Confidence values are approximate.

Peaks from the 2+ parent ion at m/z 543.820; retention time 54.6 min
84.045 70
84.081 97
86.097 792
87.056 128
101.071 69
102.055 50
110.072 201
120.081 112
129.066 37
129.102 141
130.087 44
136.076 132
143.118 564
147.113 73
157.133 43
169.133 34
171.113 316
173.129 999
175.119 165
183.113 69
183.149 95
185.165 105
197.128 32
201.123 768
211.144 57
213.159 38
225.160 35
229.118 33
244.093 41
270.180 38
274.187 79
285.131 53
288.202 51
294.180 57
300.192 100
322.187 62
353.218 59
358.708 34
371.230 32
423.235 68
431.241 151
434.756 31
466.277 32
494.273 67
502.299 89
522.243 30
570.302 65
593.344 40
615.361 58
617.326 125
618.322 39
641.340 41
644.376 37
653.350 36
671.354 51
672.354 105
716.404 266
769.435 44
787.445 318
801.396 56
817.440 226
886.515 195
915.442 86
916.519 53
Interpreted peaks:
147.113  y1
294.180  y2
431.241  y3
615.361  y5
716.404  y6
358.708  y6^2+
787.445  y7
886.515  y8
201.123  b2
300.192  b3
371.230  b4
129.102  y1-H2O
130.087  y1-NH3
769.435  y7-H2O
434.756  y8-H2O^2+
183.113  b2-H2O
353.218  b4-H2O
173.129  a2
143.118  VA-CO internal
171.113  VA internal
185.165  LV-CO internal
213.159  LV internal
322.187  ALH internal
423.235  TALH internal
84.081  immonium K-NH3
86.097  immonium L/I
110.072  immonium H
120.081  immonium F
Likeliest peptide: SLVATALHFK (confidence 99%)
Modifications: none; Elemental formula: C51H83N13O13; Calculated monoisotopic mass: 1085.6233 Da; Matched intensity: 71%; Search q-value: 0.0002; Taxon: Myxococcus xanthus; Order not shown by the fragments: S1-L2, A6-L7

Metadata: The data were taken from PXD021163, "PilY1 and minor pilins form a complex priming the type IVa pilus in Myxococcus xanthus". The biological source of the sample is Myxococcus xanthus DK 1622. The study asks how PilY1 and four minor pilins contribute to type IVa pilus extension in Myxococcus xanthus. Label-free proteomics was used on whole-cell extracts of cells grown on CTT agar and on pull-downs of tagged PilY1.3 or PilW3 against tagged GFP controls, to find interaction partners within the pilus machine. The protease here was trypsin. Acquired on Q Exactive.